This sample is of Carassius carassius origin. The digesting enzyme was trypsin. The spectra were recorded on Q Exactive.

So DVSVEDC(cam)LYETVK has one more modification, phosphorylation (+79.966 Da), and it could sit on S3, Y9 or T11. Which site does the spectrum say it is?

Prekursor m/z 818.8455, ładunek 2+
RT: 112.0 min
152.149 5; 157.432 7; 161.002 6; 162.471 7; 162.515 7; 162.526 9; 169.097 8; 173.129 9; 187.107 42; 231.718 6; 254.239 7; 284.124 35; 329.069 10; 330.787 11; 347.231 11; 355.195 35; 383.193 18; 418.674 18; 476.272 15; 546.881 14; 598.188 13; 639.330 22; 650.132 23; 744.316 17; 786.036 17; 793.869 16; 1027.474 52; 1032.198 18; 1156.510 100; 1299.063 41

The modification is assigned to S3: DVS(ph)VEDC(cam)LYETVK. Fits S3, not Y9: y5 at 639.330, y8 at 1027.474 and y9 at 1156.510. Ion evidence (y5 at 639.330, y8 at 1027.474 and y9 at 1156.510) fits S3, not T11.

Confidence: high
Assigned peaks: a2 (187.107), b3-H3PO4 (284.124), y3 (347.231), b4-H3PO4 (383.193), y4 (476.272), y5 (639.330), y8 (1027.474), y9 (1156.510)